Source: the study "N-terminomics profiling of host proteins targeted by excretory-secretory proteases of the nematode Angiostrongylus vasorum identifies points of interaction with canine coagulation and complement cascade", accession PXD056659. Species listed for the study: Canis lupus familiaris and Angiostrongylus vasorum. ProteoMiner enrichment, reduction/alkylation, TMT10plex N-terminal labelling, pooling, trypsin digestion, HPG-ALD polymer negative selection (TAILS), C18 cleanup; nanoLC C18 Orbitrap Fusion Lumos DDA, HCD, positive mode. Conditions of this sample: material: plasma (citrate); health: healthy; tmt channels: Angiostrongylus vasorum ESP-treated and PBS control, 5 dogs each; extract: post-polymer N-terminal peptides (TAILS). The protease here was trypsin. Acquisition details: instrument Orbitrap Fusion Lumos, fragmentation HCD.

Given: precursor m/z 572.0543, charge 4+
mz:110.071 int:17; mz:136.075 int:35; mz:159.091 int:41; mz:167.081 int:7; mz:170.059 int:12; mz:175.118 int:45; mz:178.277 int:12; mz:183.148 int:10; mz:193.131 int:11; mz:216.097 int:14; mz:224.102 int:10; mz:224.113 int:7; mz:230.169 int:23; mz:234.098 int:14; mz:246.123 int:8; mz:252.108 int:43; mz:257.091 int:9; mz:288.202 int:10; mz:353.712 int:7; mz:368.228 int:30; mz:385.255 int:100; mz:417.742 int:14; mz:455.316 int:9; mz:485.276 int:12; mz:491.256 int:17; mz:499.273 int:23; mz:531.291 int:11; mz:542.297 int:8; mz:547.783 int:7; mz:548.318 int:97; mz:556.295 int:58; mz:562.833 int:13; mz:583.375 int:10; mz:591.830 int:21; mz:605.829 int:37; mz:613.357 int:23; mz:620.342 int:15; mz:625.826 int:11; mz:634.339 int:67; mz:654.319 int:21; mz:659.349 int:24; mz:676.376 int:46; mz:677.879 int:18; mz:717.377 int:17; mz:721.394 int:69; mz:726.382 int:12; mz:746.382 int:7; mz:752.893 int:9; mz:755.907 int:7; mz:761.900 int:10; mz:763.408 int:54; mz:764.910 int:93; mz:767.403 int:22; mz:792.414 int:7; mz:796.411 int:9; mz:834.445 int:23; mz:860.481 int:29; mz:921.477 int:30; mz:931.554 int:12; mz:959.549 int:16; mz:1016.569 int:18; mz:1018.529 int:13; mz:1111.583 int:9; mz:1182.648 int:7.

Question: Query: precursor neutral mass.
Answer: With 1.00728 as the proton mass, (m/z − 1.00728) × 4 = 2284.188 Da.

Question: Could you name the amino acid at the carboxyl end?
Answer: Arginine, written R.

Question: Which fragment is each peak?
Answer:
mz,ion
175.118,y_1
288.202,y_2
385.255,y_3
193.131,y_3^2
548.318,y_4
676.376,y_5
763.408,y_6
834.445,y_7
921.477,y_8
1018.529,y_9
252.108,b_3
353.712,b_5^2
417.742,b_6^2
499.273,b_7^2
1111.583,b_8
556.295,b_8^2
605.829,b_9^2
634.339,b_10^2
726.382,b_12^2
761.900,b_13^2
368.228,y_3-17
531.291,y_4-17
659.349,y_5-17
746.382,y_6-17
234.098,b_3-18
547.783,b_8-17^2
625.826,b_10-17^2
717.377,b_12-18^2
752.893,b_13-18^2
796.411,b_14-18^2
224.113,a_3
216.097,int(SQ)
455.316,int(PK[+229.1629])
583.375,int(PK[+229.1629]Q)
860.481,int(PK[+229.1629]QYN)
959.549,int(PK[+229.1629]QYNV)
110.071,imm H
136.075,imm Y
230.169,tag ion

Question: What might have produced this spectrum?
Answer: GGHPK[+229.1629]QYNVGPSASQYPLR (99%)

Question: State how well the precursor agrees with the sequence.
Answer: -1.5 ppm, based on a calculated m/z of 572.0552.

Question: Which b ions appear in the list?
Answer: b3, b5, b6, b7, b8, b9, b10, b12 and b13.

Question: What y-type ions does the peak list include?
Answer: y1, y2, y3, y4, y5, y6, y7, y8 and y9.

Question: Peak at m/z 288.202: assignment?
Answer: m/z 288.202 represents y_2, namely the last 2 residues (LR), charge 1+.